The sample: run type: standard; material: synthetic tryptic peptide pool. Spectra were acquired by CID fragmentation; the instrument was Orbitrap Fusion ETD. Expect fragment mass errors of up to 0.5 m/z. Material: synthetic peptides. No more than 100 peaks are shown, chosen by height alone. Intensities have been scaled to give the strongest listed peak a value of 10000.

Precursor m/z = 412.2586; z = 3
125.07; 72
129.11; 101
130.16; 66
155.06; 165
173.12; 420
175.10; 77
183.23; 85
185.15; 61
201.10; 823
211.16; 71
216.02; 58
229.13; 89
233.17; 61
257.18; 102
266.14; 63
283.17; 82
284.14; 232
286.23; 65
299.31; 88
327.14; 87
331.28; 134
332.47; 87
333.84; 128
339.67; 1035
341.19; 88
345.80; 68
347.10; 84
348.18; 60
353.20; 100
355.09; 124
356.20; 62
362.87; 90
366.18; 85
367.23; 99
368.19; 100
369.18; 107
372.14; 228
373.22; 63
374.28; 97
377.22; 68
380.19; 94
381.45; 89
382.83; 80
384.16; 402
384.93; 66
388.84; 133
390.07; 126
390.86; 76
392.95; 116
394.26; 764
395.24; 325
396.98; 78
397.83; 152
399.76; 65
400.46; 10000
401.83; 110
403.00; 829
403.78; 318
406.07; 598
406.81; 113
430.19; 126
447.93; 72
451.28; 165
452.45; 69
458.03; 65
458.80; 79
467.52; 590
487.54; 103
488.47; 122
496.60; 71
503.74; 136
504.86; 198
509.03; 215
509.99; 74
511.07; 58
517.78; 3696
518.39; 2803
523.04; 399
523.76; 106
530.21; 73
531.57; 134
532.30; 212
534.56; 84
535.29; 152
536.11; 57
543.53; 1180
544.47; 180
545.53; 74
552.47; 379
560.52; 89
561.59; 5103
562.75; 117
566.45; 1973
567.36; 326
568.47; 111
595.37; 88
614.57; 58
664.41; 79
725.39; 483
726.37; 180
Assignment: LSTLRFSVLAK
Match confidence: almost certain
Chemical formula: C57H99N15O15
Precursor error: +7.7 ppm
Backbone bonds with an ion: 4 of 10
Termini: one end was not made by the enzyme
Order not shown by the fragments: L4-S7, V8-K11
Peak identities: a2 at 173.12 | b2 at 201.10 | b3-H2O at 284.14 | y9-H2O 3+ at 339.67 | b7-H2O 2+ at 394.26 | b7 2+ at 403.00 | y8 2+ at 467.52 | y9 2+ at 517.78 | y10-H2O 2+ at 552.47 | y10 2+ at 561.59